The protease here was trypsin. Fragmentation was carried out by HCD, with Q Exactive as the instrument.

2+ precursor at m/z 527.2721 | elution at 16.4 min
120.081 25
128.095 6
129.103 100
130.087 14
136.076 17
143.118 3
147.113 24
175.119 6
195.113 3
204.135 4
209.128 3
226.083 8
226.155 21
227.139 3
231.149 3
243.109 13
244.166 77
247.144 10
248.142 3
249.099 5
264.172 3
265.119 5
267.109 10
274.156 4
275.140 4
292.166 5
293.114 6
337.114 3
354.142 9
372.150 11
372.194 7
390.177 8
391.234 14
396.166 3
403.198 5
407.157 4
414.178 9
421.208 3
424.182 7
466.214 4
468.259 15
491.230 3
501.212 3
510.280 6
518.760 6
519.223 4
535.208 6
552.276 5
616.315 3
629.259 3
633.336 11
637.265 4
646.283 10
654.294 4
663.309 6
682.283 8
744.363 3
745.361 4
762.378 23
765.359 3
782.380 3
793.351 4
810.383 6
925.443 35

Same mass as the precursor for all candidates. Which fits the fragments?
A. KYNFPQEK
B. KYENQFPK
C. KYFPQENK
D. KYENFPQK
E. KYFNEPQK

B, KYENQFPK. Matching b and y ions: 4 for A, 10 for B, 4 for C, 6 for D and 4 for E.

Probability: 99%
Peaks accounted for: 147.113 is y(1); 244.166 is y(2); 391.234 is y(3); 633.336 is y(5); 762.378 is y(6); 925.443 is y(7); 292.166 is b(2); 421.208 is b(3); 663.309 is b(5); 810.383 is b(6); 129.103 is y(1)-H2O; 130.087 is y(1)-NH3; 226.155 is y(2)-H2O; 227.139 is y(2)-NH3; 616.315 is y(5)-NH3; 744.363 is y(6)-H2O; 274.156 is b(2)-H2O; 275.140 is b(2)-NH3; 403.198 is b(3)-H2O; 646.283 is b(5)-NH3; 793.351 is b(6)-NH3; 264.172 is a(2); 782.380 is a(6); 518.760 is parent-NH3^2+; 243.109 is internal NQ; 265.119 is internal YE-CO; 293.114 is internal YE; 354.142 is internal ENQ-H2O; 372.150 is internal ENQ; 390.177 is internal NQF; 407.157 is internal YEN; 519.223 is internal ENQF; 120.081 is F immonium; 136.076 is Y immonium